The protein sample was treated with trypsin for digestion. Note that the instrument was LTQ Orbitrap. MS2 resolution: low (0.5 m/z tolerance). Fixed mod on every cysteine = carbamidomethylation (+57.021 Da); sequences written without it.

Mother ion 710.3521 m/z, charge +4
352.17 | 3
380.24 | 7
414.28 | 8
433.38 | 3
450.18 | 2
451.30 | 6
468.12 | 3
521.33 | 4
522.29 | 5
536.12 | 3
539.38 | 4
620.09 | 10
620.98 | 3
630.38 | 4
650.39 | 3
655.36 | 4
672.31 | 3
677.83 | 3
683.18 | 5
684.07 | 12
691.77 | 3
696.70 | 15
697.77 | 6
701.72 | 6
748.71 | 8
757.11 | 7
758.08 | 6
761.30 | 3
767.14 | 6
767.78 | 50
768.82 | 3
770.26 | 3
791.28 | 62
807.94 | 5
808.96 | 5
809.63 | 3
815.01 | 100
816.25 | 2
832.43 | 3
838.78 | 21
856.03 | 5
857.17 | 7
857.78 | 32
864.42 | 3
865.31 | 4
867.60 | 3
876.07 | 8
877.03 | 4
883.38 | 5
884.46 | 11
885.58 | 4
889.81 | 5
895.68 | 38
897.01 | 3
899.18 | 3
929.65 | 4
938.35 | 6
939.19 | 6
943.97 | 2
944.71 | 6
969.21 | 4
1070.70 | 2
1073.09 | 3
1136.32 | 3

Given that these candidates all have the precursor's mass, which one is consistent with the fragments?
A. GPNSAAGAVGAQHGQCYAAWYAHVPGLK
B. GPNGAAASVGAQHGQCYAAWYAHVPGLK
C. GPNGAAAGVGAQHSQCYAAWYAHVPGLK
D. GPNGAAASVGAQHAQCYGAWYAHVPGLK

C

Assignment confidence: 99%
Matched peaks:
mz,ion
414.28,y4
450.18,b6-18
468.12,b6
539.38,b7
650.39,y6
696.70,y18^3+
767.78,y21^3+
791.28,y22^3+
815.01,y23^3+
838.78,y24^3+
857.78,y25^3+
876.07,y15^2+ or b19-18^2+
884.46,y8
885.58,y8 M+1
895.68,y26^3+